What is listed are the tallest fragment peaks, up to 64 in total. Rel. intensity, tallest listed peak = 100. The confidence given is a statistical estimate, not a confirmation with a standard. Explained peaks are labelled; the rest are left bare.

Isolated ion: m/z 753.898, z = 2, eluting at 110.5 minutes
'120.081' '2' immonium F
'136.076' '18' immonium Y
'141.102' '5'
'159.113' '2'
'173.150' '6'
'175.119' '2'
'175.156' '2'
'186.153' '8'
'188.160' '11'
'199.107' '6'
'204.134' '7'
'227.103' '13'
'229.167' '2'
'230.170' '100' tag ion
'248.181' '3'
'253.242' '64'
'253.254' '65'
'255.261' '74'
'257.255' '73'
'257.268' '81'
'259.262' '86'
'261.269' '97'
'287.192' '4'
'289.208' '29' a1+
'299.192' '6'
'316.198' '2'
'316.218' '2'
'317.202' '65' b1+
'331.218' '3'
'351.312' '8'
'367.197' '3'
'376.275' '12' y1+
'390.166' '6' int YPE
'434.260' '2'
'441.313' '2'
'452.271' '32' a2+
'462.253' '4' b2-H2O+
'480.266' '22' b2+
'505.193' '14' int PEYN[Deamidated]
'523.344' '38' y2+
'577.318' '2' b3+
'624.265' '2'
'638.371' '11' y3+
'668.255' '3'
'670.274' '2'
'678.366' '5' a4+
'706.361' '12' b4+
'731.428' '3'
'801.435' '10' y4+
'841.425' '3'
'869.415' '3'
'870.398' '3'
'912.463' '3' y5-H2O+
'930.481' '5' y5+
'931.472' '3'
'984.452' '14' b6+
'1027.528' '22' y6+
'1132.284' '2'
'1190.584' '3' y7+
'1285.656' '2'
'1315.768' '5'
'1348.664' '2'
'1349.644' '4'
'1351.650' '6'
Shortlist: {"[TMT6plex]-SYPEYN[Deamidated]FK[TMT6plex]": 0.99}
Molecular formula: C66[13C]8H105N11[15N]2O20
Theoretical neutral mass: 1505.7808 Da
Explained intensity: 39%
Bonds covered: 7 of 7
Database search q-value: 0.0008
Neutral mass: 1505.781 Da

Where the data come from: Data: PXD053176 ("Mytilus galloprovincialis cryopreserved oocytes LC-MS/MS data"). The sample material stems from Mytilus galloprovincialis. Sample conditions: material: oocytes; multiplexed conditions: seawater control, DMSO 1.5 M, ethylene glycol 1.5 M, each cryoprotectant with flash freezing or monitored slow freezing; fraction: 3. Protease: trypsin. Note that the instrument was LTQ Orbitrap Elite.